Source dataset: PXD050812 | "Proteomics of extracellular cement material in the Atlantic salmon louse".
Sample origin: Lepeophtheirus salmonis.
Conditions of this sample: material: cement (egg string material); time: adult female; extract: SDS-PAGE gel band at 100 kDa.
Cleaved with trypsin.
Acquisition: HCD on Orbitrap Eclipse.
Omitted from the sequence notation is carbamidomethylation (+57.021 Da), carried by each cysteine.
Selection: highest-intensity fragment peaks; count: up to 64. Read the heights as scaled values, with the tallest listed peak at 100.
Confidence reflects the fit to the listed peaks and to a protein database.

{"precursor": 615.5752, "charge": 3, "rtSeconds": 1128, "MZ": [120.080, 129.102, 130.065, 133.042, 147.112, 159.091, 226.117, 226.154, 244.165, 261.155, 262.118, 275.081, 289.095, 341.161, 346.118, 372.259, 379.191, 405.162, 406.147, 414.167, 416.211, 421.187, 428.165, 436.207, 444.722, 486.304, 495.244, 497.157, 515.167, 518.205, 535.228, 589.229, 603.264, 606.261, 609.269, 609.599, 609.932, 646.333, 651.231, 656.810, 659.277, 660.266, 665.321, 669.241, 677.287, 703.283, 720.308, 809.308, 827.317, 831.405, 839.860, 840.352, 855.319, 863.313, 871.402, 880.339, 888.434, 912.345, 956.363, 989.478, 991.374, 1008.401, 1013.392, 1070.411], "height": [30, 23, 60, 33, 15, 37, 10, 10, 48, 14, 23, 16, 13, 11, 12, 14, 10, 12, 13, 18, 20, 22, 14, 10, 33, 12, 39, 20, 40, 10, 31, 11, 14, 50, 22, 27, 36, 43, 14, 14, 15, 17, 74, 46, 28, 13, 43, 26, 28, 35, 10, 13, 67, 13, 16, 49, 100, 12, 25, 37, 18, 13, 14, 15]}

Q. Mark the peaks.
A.
* 147.112 = y1
* 261.155 = y2
* 421.187 = y3
* 535.228 = y4
* 720.308 = y6
* 880.339 = y7
* 1008.401 = y8
* 262.118 = b2
* 677.287 = b6
* 129.102 = y1-H2O
* 518.205 = y4-NH3
* 703.283 = y6-NH3
* 863.313 = y7-NH3
* 991.374 = y8-NH3
* 589.229 = b5-NH3
* 659.277 = b6-H2O
* 660.266 = b6-NH3
* 346.118 = int(NAC)
* 120.080 = imm. F
* 133.042 = imm. C(cam)

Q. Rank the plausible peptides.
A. FNTENACQCNANCNK, probability 99%

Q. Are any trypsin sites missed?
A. Missed sites: 0.